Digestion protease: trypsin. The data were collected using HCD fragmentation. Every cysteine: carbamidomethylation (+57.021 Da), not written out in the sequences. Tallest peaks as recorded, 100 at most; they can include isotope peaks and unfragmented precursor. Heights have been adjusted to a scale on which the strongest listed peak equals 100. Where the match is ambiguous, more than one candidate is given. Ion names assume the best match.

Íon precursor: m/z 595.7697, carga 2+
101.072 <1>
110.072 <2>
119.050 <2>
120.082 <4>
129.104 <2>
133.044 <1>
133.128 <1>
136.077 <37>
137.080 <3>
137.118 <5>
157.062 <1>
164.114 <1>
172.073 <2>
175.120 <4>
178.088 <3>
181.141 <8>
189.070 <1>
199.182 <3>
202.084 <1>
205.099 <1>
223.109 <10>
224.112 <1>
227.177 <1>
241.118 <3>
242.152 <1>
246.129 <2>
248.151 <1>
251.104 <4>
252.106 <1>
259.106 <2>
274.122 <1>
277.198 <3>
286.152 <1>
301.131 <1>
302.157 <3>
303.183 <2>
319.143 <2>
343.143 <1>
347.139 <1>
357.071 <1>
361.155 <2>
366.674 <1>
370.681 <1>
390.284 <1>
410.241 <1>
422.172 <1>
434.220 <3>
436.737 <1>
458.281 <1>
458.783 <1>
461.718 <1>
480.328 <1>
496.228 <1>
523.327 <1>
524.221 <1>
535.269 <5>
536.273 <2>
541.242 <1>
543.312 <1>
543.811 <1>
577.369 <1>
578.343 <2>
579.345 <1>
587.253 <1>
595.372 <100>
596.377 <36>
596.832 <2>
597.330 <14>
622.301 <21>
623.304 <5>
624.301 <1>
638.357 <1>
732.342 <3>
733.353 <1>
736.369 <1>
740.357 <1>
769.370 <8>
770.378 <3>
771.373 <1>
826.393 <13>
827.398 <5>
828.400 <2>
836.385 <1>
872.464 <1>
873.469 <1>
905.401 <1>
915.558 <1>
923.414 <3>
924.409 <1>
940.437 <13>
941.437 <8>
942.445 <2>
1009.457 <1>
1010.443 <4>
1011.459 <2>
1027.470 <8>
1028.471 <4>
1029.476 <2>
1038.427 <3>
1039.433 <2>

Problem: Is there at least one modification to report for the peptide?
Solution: Modifications to report: none.

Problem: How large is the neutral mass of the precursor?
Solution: 1189.525 Da, i.e. (m/z − 1.00728) × 2.

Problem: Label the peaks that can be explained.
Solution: Imm-Q (101.072); Imm-F (120.082); Imm-Y (136.077); Imm-Y M+1 (137.080); internal NG (172.073); y1 (175.120); internal SN (202.084); internal GF (205.099); a2 (223.109); a2 M+1 (224.112); b2 (251.104); b2 M+1 (252.106); internal SNG (259.106); y2-NH3 (286.152); y2 (303.183); internal NGF (319.143); internal TMQ-H2O (343.143); b3-H2O (347.139); internal TMQ (361.155); b4 (422.172); y3 (434.220); y8-H2O^2+ (461.718); y4 (535.269); y4 M+1 (536.273); parent-NH3^2+ (587.253); y5 (622.301); y5 M+1 (623.304); y5 M+2 (624.301); y6 (769.370); y6 M+1 (770.378); y7 (826.393); y7 M+1 (827.398); y7 M+2 (828.400); y8-NH3 (923.414); y8-NH3 M+1 (924.409); y8 (940.437); y8 M+1 (941.437); y8 M+2 (942.445); y9-H2O (1009.457); y9-NH3 (1010.443); y9 (1027.470); y9 M+1 (1028.471); y9 M+2 (1029.476)

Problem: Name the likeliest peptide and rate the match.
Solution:
- YSNGFSTMQR | secure, 99%